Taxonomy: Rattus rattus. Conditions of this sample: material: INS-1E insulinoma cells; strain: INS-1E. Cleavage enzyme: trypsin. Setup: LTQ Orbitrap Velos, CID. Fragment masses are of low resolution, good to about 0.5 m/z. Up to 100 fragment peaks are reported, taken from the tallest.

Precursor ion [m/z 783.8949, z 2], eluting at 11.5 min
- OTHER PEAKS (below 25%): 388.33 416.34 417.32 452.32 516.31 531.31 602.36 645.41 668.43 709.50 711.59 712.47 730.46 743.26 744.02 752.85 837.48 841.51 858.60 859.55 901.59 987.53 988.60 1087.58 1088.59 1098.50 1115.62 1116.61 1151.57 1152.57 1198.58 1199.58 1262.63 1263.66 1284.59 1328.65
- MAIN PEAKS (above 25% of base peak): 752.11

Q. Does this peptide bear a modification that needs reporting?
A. Yes, this peptide carries an iTRAQ 8-plex tag on the N-terminus and oxidation on M1.

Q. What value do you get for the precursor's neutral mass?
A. Mass (neutral) 1565.775 Da, computed as (m/z − 1.00728) × 2.

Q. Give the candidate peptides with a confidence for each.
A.
  [+304.2054]-M[+15.9949]QEQQADLQR (99%)

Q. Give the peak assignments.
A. 416.34 y3, 417.32 y3 isotope, 452.32 b1, 531.31 y4, 709.50 b3, 712.47 y6-H2O, 730.46 y6, 837.48 b4, 858.60 y7, 859.55 y7 isotope, 987.53 y8, 988.60 y8 isotope, 1115.62 y9, 1116.61 y9 isotope, 1151.57 b7, 1152.57 b7 isotope

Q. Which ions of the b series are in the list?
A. b1, b3, b4 and b7.